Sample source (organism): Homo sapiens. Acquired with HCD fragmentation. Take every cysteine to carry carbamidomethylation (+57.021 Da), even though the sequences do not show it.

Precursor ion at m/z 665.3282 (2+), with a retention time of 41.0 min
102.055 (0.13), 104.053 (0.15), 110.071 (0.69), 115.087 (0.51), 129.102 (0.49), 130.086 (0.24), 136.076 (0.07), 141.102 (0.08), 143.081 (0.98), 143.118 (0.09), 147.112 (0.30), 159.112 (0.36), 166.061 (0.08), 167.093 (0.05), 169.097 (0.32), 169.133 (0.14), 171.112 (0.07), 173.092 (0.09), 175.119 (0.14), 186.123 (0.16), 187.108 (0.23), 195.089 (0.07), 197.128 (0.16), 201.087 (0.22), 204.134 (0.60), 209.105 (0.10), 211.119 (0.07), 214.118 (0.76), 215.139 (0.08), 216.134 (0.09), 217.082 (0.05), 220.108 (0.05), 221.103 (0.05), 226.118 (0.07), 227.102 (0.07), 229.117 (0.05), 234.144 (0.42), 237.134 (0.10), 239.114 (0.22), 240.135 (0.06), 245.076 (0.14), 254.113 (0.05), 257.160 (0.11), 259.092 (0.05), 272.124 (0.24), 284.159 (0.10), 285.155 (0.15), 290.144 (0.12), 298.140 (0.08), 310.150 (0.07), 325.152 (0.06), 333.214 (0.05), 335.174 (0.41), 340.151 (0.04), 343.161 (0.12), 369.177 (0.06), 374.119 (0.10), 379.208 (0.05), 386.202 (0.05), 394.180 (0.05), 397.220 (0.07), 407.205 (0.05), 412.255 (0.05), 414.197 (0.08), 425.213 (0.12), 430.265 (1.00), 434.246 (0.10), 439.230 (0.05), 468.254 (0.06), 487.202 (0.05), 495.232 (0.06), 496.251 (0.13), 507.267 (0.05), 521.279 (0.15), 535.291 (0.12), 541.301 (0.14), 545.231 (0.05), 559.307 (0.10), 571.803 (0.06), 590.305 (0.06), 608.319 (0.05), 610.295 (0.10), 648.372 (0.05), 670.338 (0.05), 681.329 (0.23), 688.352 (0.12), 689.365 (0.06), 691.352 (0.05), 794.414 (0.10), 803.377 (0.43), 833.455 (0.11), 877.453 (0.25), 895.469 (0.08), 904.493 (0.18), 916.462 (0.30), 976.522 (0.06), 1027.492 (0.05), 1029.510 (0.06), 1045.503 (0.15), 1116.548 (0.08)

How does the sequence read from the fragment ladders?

The precursor m/z of 665.3282 at charge 2+ translates to a neutral mass of 1328.642 Da.

y series, reading in from the C-terminus, initial value water plus a proton (19.018):
y1 147.112: +128.094 = K
y2 234.144: +87.032 = S
y3 333.214: +99.070 = V
y4 430.265: +97.051 = P
y5 559.307: +129.042 = E
y6 688.352: +129.045 = E
y7 803.377: +115.025 = D
y8 916.462: +113.085 = L/I
y9 1045.503: +129.041 = E
y10 1116.548: +71.045 = A
Subtracting the last y ion from MH+: 213.10 = tentatively N + V, order unknown

Here is the b series, read from the N-terminus and starting from a proton (1.007):
b ion 143.081: +142.074 = a gap consistent with A + A
b ion 214.118: +71.037 = A
b ion 285.155: +71.037 = A
b ion 414.197: +129.042 = E

Combined: {142.074}AAELDEEPVSK. These steps give only the mass of each gap. L = Leu or Ile.

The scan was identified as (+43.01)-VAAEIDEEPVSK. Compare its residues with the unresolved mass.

The gap of 142.074 is (+43.01)-V, calculated 142.074.
Total: 1328.646 Da calculated, 1328.642 Da from the precursor.

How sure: very high
Annotated peaks:
imm E: 102.055
a1: 115.087
y1-H2O: 129.102
y1-NH3: 130.086
b1: 143.081
y1: 147.112
a2: 186.123
b2: 214.118
y2-H2O: 216.134
y2: 234.144
int AAE-H2O: 254.113
a3: 257.160
int AAE: 272.124
int PVS: 284.159
b3: 285.155
y3: 333.214
int DEE: 374.119
a4: 386.202
y4-H2O: 412.255
b4: 414.197
y4: 430.265
int EIDE: 487.202
y5-H2O: 541.301
y5: 559.307
y6-H2O: 670.338
y6: 688.352
y7: 803.377
y8: 916.462
y9-H2O: 1027.492
y9: 1045.503
y10: 1116.548